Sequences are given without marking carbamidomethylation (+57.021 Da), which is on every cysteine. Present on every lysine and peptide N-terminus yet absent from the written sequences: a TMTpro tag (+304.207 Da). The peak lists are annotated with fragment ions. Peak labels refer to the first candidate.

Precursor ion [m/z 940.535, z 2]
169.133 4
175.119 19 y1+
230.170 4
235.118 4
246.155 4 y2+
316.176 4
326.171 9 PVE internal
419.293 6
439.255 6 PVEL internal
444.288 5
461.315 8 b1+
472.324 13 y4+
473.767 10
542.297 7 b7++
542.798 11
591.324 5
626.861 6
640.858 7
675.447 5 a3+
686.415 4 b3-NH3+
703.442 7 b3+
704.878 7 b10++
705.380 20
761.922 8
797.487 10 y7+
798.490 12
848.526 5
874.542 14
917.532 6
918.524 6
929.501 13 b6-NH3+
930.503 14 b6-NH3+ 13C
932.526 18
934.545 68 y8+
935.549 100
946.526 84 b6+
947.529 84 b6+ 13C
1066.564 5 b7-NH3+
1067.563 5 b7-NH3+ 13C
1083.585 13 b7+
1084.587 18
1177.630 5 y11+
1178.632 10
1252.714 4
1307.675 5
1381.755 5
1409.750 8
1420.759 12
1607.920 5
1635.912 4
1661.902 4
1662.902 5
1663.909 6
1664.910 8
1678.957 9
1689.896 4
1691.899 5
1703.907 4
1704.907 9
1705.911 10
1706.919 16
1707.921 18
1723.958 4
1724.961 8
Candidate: RLEAGDHPVELLAR - near certain, 99%
Mods: only the fixed ones
Formula: C76[13C]7H139N23[15N]2O24
Share of listed intensity explained: 47%
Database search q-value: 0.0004
Protein match: SPARC (SPARC, P09486)

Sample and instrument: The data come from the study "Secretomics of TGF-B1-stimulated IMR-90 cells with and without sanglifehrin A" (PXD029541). Sample organism: Homo sapiens. The sample: strain: IMR-90; material: lung fibroblast culture supernatant (secretome); method: TMT multiplexed, Orbitrap Fusion Lumos; extract: tryptic peptides. enzyme=trypsin.